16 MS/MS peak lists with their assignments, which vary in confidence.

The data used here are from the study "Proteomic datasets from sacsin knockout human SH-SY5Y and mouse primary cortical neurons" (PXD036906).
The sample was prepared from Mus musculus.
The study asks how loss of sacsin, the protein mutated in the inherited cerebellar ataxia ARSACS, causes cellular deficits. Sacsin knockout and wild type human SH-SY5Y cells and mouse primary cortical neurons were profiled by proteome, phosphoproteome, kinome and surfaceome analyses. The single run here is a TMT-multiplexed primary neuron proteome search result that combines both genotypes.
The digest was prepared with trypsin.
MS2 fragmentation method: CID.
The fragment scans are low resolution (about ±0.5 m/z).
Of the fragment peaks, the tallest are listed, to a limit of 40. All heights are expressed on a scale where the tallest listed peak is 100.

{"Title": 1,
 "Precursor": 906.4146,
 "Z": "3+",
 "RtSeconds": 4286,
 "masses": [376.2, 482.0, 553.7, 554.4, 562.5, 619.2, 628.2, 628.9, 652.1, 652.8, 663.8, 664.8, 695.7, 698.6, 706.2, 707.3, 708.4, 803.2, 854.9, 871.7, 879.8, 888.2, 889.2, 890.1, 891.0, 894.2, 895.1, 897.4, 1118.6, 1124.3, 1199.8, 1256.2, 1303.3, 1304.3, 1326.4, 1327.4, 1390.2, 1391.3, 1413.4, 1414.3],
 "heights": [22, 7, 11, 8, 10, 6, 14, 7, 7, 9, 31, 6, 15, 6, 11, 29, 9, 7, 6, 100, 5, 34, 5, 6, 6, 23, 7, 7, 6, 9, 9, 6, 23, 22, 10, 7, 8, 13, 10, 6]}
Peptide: [+229.1629]-QTGSSLSSFMASPTDTDYEYGSR as its M+1 isotope
Probability: 0.90
PTMs: a TMT 6/10/11-plex tag on the N-terminus
Theoretical neutral mass: 2715.2173 Da
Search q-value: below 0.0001
Ions assigned: 482.0 = y4; 562.5 = b9++; 628.2 = b10++; 652.1 = y11++; 663.8 = b11++; 695.7 = y12++; 707.3 = b12++; 803.2 = b6; 854.9 = b15-H2O++; 890.1 = b7; 1124.3 = b9; 1199.8 = b20++; 1303.3 = y11; 1304.3 = y11 iso1; 1326.4 = b11; 1327.4 = b11 iso1; 1390.2 = y12; 1413.4 = b12; 1414.3 = b12 iso1

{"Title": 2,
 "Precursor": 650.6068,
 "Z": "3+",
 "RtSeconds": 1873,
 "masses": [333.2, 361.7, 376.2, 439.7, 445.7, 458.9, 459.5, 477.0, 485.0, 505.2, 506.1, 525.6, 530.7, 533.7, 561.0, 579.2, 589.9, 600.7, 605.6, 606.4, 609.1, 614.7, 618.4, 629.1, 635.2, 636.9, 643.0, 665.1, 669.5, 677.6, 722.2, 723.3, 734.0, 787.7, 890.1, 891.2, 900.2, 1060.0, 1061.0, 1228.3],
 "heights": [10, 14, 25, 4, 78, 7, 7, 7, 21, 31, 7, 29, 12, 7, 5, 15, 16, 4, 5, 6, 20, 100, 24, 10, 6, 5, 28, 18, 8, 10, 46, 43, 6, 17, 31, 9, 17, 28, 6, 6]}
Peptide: not identified

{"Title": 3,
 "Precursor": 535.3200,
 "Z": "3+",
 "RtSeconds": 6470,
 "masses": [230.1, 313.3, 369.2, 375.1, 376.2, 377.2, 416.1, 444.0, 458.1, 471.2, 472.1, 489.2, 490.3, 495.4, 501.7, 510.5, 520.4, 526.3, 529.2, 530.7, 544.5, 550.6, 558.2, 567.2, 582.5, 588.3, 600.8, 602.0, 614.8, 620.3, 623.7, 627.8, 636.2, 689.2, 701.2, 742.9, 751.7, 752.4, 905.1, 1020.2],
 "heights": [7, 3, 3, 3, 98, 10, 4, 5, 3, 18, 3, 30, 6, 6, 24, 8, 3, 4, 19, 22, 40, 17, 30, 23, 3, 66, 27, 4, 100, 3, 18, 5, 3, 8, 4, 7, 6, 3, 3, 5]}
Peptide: [+229.1629]-FLQAS[-18.0106]EDLLK[+229.1629]
Probability: 0.45
Could also be: [+229.1629]-FLQASED[-18.0106]LLK[+229.1629] (0.25); [+229.1629]-FLQASE[-18.0106]DLLK[+229.1629] (0.20)
The site of the modification is ambiguous.
Ions assigned (best match): 376.2 = y1; 458.1 = y6++; 471.2 = y2-H2O; 472.1 = y2-H2O iso1; 489.2 = y2; 501.7 = b7++; 529.2 = prec-H2O+++; 558.2 = b8++ or y8++; 614.8 = b9++ or y9++; 689.2 = b4

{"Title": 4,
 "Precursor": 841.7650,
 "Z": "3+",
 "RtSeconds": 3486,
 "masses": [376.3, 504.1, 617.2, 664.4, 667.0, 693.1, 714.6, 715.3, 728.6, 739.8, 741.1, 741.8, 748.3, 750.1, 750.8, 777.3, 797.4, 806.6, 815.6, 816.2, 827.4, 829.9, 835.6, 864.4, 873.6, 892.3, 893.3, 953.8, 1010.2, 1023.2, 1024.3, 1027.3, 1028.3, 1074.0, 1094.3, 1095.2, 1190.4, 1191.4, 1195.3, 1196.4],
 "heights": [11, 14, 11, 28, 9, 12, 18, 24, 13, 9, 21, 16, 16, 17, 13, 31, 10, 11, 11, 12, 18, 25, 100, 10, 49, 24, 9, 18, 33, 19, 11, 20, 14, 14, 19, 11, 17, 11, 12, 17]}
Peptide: [+229.1629]-IQEQGIEYHTAMDC[+57.0215]LQK[+229.1629] as its M+1 isotope
Probability: 0.99
PTMs: a TMT 6/10/11-plex tag on the N-terminus, carbamidomethylation on C14 and a TMT 6/10/11-plex tag on K17
Theoretical neutral mass: 2521.2711 Da
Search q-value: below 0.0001
Ions assigned: 504.1 = y2; 617.2 = y3; 664.4 = b9++; 667.0 = y9++; 714.6 = b10++; 748.3 = y10++; 750.1 = b11++; 777.3 = y4; 816.2 = b12++; 835.6 = prec-H2O+++; 864.4 = b13-H2O++; 873.6 = b13++; 892.3 = y5; 893.3 = y5 iso1; 1010.2 = b15++; 1023.2 = y6; 1024.3 = y6 iso1; 1027.3 = b7; 1028.3 = b7 iso1; 1074.0 = b16++; 1094.3 = y7; 1095.2 = y7 iso1; 1190.4 = b8; 1191.4 = b8 iso1; 1195.3 = y8

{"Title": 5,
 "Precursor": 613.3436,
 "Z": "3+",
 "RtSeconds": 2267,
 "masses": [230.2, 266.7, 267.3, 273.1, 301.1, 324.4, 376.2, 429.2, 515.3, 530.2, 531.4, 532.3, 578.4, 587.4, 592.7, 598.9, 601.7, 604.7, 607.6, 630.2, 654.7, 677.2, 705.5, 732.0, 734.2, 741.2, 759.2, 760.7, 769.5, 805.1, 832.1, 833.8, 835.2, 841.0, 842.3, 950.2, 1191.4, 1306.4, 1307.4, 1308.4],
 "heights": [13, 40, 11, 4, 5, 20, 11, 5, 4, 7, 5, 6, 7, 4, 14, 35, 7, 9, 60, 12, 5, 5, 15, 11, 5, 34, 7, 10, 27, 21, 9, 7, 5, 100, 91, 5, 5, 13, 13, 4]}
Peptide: [+229.1629]-AQTFGTNLEDRK[+229.1629]
Probability: 0.99
PTMs: a TMT 6/10/11-plex tag on the N-terminus and a TMT 6/10/11-plex tag on K12
Theoretical neutral mass: 1837.0100 Da
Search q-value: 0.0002
Ions assigned: 266.7 = y2++; 273.1 = a1; 301.1 = b1; 324.4 = y3++; 376.2 = y1; 429.2 = b2; 515.3 = y2-NH3; 530.2 = b3; 532.3 = y2; 587.4 = b9-H2O++; 607.6 = prec-H2O+++; 654.7 = y9++; 677.2 = b4; 705.5 = y10++; 732.0 = b11++; 734.2 = b5; 760.7 = y11-H2O++; 769.5 = y11++; 835.2 = b6; 1191.4 = b9; 1306.4 = b10; 1307.4 = b10 iso1

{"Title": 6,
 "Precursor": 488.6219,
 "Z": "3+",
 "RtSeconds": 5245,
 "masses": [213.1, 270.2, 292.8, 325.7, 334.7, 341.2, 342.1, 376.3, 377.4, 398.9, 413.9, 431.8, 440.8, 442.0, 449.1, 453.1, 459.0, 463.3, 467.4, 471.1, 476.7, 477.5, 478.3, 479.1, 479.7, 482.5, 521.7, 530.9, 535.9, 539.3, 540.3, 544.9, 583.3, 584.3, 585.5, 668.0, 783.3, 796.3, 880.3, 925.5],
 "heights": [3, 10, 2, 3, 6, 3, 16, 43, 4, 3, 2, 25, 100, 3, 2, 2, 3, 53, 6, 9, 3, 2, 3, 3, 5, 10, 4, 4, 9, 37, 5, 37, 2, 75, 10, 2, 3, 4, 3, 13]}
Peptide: [+229.1629]-IQIPDEYK[+229.1629]
Probability: 0.99
PTMs: a TMT 6/10/11-plex tag on the N-terminus and a TMT 6/10/11-plex tag on K8
Theoretical neutral mass: 1462.8437 Da
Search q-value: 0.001
Ions assigned: 270.2 = y2++; 334.7 = y3++; 341.2 = b4++; 376.3 = y1; 377.4 = y1 iso1; 398.9 = b5++; 431.8 = y5-H2O++; 440.8 = y5++; 463.3 = b6++; 471.1 = b2; 482.5 = prec-H2O+++; 535.9 = b7-H2O++; 539.3 = y2; 540.3 = y2 iso1; 544.9 = b7++; 584.3 = b3; 585.5 = b3 iso1; 783.3 = y4; 796.3 = b5; 880.3 = y5; 925.5 = b6

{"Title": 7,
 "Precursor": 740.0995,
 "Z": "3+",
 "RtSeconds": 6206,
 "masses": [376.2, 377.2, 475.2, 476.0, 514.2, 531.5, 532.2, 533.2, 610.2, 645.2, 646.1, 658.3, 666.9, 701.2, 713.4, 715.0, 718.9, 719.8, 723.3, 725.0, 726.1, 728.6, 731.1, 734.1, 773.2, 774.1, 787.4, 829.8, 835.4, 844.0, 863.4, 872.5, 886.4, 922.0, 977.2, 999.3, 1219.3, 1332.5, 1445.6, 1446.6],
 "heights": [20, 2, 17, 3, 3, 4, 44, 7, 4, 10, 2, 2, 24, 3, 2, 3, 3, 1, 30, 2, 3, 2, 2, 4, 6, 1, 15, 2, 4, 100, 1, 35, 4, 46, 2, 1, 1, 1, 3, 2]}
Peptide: [+229.1629]-N[+0.9840]SGVLFENQLLQIGVK[+229.1629]
Probability: 0.90
PTMs: a TMT 6/10/11-plex tag on the N-terminus, deamidation on N1 and a TMT 6/10/11-plex tag on K16
Theoretical neutral mass: 2217.2775 Da
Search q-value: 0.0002
Ions assigned: 376.2 = y1; 377.2 = y1 iso1; 475.2 = y2; 476.0 = y2 iso1; 514.2 = y3-H2O; 532.2 = y3; 533.2 = y3 iso1; 610.2 = b9++; 645.2 = y4; 646.1 = y4 iso1; 666.9 = b10++; 701.2 = b5; 723.3 = b11++; 734.1 = prec-H2O+++; 773.2 = y5; 774.1 = y5 iso1; 787.4 = b12++; 844.0 = b13++; 872.5 = b14++; 886.4 = y6; 922.0 = b15++; 977.2 = b7; 1332.5 = b10; 1445.6 = b11; 1446.6 = b11 iso1

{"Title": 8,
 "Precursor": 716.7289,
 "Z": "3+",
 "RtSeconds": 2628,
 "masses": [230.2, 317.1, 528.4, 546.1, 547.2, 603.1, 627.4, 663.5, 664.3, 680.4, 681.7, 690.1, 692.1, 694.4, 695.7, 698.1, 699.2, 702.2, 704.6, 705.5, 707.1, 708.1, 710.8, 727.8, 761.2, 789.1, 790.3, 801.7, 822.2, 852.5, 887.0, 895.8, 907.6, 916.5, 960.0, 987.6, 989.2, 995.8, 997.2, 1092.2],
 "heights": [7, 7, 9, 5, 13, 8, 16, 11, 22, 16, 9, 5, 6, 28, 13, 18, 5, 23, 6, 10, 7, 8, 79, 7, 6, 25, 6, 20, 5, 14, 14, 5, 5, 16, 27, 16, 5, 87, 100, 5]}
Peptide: [+229.1629]-SQTGWPR[+14.0157]GVNQFGNK[+229.1629]
Probability: 0.85
PTMs: a TMT 6/10/11-plex tag on the N-terminus, methylation on R7 and a TMT 6/10/11-plex tag on K15
Theoretical neutral mass: 2147.1642 Da
Ions assigned: 317.1 = b1; 546.1 = b3; 547.2 = y3; 603.1 = b4; 664.3 = b10++; 680.4 = y10++; 694.4 = y4; 710.8 = prec-H2O+++; 727.8 = b11++; 761.2 = a5; 789.1 = b5; 790.3 = b5 iso1; 801.7 = y12++ or b12++; 822.2 = y5; 852.5 = y13++; 887.0 = b14++; 916.5 = y14++

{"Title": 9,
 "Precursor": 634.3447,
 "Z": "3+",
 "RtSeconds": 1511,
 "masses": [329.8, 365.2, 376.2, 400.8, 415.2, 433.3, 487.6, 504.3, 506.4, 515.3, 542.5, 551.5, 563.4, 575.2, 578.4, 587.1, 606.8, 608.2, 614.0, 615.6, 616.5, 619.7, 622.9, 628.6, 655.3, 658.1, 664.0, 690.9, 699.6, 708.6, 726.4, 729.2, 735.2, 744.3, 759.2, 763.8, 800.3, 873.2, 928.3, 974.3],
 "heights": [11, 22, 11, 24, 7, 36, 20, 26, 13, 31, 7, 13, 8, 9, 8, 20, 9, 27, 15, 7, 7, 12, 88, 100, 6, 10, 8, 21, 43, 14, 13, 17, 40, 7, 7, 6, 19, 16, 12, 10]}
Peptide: [+229.1629]-SAAQAAAQT[-18.0106]NSNAAGK[+229.1629]
Probability: 0.75
Could also be: [+229.1629]-SAAQAAAQTNS[-18.0106]NAAGK[+229.1629] (0.10)
The site of the modification is ambiguous.
Ions assigned (best match): 365.2 = b6++; 376.2 = y1; 400.8 = b7++; 415.2 = y2-H2O; 433.3 = y2; 487.6 = y8++; 504.3 = y3; 506.4 = b9++; 551.5 = y9++; 563.4 = b10++; 575.2 = y4; 587.1 = b4 or y10++; 606.8 = b11++; 628.6 = prec-H2O+++; 658.1 = b5 or y12++; 664.0 = b12++; 699.6 = b13++; 729.2 = b6; 735.2 = b14++; 759.2 = y6-NH3; 763.8 = b15++; 800.3 = b7; 873.2 = y7-NH3; 928.3 = b8

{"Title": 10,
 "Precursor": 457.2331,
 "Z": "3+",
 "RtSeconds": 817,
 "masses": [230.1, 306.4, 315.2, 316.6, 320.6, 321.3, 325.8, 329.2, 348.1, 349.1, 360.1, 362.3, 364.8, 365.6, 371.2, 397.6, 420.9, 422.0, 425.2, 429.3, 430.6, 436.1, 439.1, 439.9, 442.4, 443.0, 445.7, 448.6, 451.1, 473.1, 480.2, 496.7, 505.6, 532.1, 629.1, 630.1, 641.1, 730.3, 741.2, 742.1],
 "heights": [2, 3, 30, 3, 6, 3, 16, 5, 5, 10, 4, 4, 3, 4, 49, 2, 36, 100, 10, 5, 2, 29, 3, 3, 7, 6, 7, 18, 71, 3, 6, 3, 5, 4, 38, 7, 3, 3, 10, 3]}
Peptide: [+229.1629]-LHC[+57.0215]TPGN[+0.9840]GQR
Probability: 0.90
PTMs: a TMT 6/10/11-plex tag on the N-terminus, carbamidomethylation on C3 and deamidation on N7
Theoretical neutral mass: 1368.6771 Da
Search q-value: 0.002
Ions assigned: 315.2 = y6++ or a1; 360.1 = y3; 365.6 = y7++; 371.2 = b4++; 445.7 = y8++; 448.6 = b6++; 451.1 = prec-H2O+++; 480.2 = b2; 532.1 = y5; 629.1 = y6; 630.1 = y6 iso1; 730.3 = y7; 741.2 = b4; 742.1 = b4 iso1

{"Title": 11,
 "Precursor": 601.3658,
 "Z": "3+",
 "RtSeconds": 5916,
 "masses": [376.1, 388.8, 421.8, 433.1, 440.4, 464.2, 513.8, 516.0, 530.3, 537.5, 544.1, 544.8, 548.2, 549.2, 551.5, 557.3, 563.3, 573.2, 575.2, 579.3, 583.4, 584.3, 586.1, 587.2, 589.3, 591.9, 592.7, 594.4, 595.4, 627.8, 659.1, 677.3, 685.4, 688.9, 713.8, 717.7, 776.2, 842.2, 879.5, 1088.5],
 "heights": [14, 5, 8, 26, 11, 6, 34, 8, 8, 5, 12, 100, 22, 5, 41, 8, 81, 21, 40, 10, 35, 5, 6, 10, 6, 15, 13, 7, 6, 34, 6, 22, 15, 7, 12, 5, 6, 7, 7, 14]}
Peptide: [+229.1629]-IPLNVLFVEDGK[+229.1629]
Probability: 0.90
PTMs: a TMT 6/10/11-plex tag on the N-terminus and a TMT 6/10/11-plex tag on K12
Theoretical neutral mass: 1801.0755 Da
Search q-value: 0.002
Ions assigned: 376.1 = y1; 388.8 = y5++; 433.1 = y2; 440.4 = b6++ or b2; 513.8 = b7++; 530.3 = y3-H2O; 548.2 = y3; 549.2 = y3 iso1; 563.3 = b8++; 627.8 = b9++; 677.3 = y4; 685.4 = b10++; 713.8 = b11++; 776.2 = y5; 879.5 = b6

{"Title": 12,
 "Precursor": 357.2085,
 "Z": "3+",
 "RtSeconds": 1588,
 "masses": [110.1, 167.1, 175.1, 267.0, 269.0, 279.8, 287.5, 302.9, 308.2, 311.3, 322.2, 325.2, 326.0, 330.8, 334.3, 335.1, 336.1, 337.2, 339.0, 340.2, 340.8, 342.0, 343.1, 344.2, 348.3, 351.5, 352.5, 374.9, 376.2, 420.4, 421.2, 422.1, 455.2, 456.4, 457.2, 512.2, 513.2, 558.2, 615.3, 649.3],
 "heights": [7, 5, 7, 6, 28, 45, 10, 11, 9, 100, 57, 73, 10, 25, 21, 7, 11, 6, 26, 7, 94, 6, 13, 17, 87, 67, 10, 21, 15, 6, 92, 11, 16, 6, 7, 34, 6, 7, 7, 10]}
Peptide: [+229.1629]-PQGHVFR
Probability: 0.98
PTMs: a TMT 6/10/11-plex tag on the N-terminus
Theoretical neutral mass: 1068.6032 Da
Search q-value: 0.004
Ions assigned: 110.1 = imm(H); 175.1 = y1; 279.8 = y4++; 308.2 = y5++; 322.2 = y2; 325.2 = b4++; 351.5 = prec-H2O+++; 374.9 = b5++; 421.2 = y3; 422.1 = y3 iso1; 455.2 = b2; 456.4 = b2 iso1; 512.2 = b3; 513.2 = b3 iso1; 558.2 = y4; 615.3 = y5; 649.3 = b4

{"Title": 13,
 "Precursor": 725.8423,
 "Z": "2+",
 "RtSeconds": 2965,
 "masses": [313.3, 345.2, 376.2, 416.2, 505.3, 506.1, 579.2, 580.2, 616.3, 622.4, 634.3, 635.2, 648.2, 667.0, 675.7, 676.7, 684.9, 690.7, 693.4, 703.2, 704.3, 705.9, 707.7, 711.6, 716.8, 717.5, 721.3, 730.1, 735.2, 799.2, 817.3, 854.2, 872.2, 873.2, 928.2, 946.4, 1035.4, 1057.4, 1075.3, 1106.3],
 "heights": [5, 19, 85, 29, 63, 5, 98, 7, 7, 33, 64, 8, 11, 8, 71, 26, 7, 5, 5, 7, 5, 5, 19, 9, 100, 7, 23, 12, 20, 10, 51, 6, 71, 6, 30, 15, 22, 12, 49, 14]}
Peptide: [+229.1629]-DAYC[+47.9847]SEEK[+229.1629]
Probability: 0.90
PTMs: a TMT 6/10/11-plex tag on the N-terminus, trioxidation on C4 and a TMT 6/10/11-plex tag on K8
Theoretical neutral mass: 1449.6699 Da
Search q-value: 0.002
Ions assigned: 345.2 = b1; 376.2 = y1; 416.2 = b2; 505.3 = y2; 506.1 = y2 iso1; 579.2 = b3; 580.2 = b3 iso1; 616.3 = y3-H2O; 634.3 = y3; 635.2 = y3 iso1; 703.2 = y4-H2O; 716.8 = prec-H2O++; 721.3 = y4; 730.1 = b4; 799.2 = b5-H2O; 817.3 = b5; 854.2 = y5-H2O; 872.2 = y5; 873.2 = y5 iso1; 928.2 = b6-H2O; 946.4 = b6; 1035.4 = y6; 1057.4 = b7-H2O; 1075.3 = b7; 1106.3 = y7

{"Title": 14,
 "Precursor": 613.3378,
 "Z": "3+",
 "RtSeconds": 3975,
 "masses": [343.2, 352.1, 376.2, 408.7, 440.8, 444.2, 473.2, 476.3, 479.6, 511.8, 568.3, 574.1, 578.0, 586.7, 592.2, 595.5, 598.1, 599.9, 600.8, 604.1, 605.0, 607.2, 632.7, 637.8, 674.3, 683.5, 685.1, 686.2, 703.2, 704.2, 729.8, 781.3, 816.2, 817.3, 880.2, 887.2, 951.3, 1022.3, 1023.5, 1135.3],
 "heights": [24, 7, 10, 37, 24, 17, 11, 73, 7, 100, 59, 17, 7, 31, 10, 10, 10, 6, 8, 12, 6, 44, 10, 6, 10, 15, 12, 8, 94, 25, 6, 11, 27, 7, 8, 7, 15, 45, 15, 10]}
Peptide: [+229.1629]-FTTSDVAAIETD[-18.0106]K[+229.1629]
Probability: 0.75
Could also be: [+229.1629]-FTTSDVAAIET[-18.0106]DK[+229.1629] (0.10)
The site of the modification is ambiguous.
Ions assigned (best match): 352.1 = y4++; 376.2 = y1; 408.7 = y5++; 440.8 = b6++; 444.2 = y6++; 473.2 = y2; 476.3 = b7++; 479.6 = y7++; 511.8 = b8++; 568.3 = b9++; 574.1 = y3; 586.7 = y9++; 607.2 = prec-H2O+++; 632.7 = b10++; 674.3 = b11-H2O++; 683.5 = b11++; 685.1 = y4-H2O; 703.2 = y4; 704.2 = y4 iso1; 781.3 = b5; 816.2 = y5; 817.3 = y5 iso1; 880.2 = b6; 887.2 = y6; 951.3 = b7; 1022.3 = b8; 1023.5 = b8 iso1; 1135.3 = b9

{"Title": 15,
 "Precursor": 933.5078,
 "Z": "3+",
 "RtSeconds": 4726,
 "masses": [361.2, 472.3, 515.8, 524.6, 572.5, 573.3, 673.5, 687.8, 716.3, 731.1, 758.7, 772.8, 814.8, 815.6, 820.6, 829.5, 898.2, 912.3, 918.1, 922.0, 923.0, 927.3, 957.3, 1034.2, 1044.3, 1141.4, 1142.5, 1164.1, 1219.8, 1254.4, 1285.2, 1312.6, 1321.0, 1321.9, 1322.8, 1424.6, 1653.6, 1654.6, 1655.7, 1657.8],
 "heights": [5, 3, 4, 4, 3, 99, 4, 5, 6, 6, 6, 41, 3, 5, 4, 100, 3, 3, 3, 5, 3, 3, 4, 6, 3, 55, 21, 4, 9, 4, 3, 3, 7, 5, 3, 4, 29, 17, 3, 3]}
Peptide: [+229.1629]-LENSK[+229.1629]N[+0.9840]GTAGLIPSPELQEWR
Probability: 0.98
PTMs: a TMT 6/10/11-plex tag on the N-terminus, a TMT 6/10/11-plex tag on K5 and deamidation on N6
Theoretical neutral mass: 2797.5016 Da
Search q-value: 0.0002
Ions assigned: 361.2 = y2; 472.3 = b2; 515.8 = b5++; 573.3 = b6++; 687.8 = b9++; 716.3 = b10++; 731.1 = y5; 772.8 = b11++; 829.5 = b12++; 957.3 = y7; 1044.3 = y8; 1141.4 = y9; 1142.5 = y9 iso1; 1164.1 = y19++; 1219.8 = b19++; 1254.4 = y10; 1312.6 = b20++; 1424.6 = y12; 1653.6 = y15; 1654.6 = y15 iso1; 1657.8 = b12

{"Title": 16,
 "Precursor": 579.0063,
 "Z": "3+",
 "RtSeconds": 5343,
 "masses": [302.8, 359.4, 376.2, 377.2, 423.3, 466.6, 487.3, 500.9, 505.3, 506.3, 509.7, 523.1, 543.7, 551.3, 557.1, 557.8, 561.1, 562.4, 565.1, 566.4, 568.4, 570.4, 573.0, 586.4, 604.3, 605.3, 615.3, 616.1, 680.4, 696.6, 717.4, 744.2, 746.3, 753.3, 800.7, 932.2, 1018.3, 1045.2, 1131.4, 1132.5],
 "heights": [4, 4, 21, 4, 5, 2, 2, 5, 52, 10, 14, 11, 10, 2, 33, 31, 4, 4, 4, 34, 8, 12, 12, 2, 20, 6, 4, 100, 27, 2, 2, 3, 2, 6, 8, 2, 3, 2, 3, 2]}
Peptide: [+229.1629]-INEW[+31.9898]LTLVEK[+229.1629]
Probability: 0.85
PTMs: a TMT 6/10/11-plex tag on the N-terminus, dioxidation on W4 and a TMT 6/10/11-plex tag on K10
Theoretical neutral mass: 1733.9969 Da
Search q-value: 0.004
Ions assigned: 302.8 = y3++; 376.2 = y1; 377.2 = y1 iso1; 466.6 = y6++; 487.3 = y2-H2O; 500.9 = b6-H2O++; 505.3 = y2; 506.3 = y2 iso1; 509.7 = b6++; 557.1 = b7-H2O++; 566.4 = b7++; 568.4 = b3-H2O; 573.0 = prec-H2O+++; 604.3 = y3; 605.3 = y3 iso1; 616.1 = b8++; 680.4 = b9++; 717.4 = y4; 1018.3 = b6